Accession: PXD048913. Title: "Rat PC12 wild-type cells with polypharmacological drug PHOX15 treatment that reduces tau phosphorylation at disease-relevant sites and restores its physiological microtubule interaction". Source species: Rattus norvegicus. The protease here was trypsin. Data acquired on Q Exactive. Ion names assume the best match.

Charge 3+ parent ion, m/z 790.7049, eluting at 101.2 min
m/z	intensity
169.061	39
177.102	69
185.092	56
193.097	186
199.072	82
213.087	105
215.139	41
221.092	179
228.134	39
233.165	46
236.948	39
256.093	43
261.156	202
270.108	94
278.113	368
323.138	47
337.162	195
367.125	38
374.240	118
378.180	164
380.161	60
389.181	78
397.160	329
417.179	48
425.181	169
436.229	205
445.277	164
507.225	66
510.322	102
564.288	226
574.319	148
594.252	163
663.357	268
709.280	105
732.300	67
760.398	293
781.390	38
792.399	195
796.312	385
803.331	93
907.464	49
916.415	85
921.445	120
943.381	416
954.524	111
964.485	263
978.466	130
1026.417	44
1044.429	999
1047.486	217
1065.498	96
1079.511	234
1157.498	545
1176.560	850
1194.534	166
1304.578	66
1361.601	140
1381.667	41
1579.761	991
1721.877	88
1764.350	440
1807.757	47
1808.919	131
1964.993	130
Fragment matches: int(LGG) (228.134) | y3 (261.156) | int(PDG) (270.108) | b3 (337.162) | y4 (374.240) | int(PDGF) (417.179) | b4 (436.229) | y5 (445.277) | b5 (564.288) | y6 (574.319) | b6 (663.357) | int(PDGFWE) (732.300) | y7 (760.398) | b7 (792.399) | y8 (907.464) | b8 (921.445) | y9 (964.485) | b9 (978.466) | b10-H2O (1047.486) | b10 (1065.498) | y10 (1079.511) | y11 (1176.560) | b11 (1194.534)
Candidates, best first:
#1 AQHVQVEEGSEPDGFWEALGGK (confidence 0.99)
Formula: C104H152N28O36; Calculated monoisotopic mass: 2369.0924 Da; Precursor mass error: +0.2 ppm; Protein's organism: Rattus norvegicus; Measured neutral mass: 2369.093 Da